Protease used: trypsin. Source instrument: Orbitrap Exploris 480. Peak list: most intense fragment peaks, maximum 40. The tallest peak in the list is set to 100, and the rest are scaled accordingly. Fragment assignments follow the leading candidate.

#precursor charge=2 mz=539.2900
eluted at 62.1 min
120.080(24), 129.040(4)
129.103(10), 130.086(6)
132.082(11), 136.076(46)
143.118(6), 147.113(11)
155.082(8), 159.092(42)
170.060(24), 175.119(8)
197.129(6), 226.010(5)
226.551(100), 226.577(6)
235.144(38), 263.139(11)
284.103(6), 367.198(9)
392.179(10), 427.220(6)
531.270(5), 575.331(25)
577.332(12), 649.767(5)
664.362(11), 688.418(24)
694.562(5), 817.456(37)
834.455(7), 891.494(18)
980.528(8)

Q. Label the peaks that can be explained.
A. 136.076: Y immonium | 159.092: W immonium | 817.456: y8-NH3 | 891.494: y9 | 577.332: y5 | 664.362: y6 | 147.113: y1 | 129.103: y1-H2O | 367.198: y3 | 834.455: y8 | 130.086: y1-NH3

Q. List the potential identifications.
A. WGGLSPLGYK (0.99)

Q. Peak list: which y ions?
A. y1, y3, y5, y6, y8 and y9.

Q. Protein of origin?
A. Dipeptidase (DAEQUDRAFT_730871, A0A165MPD9, Daedalea quercina), residues 256 to 265 (other genes whose proteins hold it: 1).

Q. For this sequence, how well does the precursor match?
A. The calculated value is m/z 539.2900, and the resulting error is 0.0 ppm.

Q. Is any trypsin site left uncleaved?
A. No site was missed.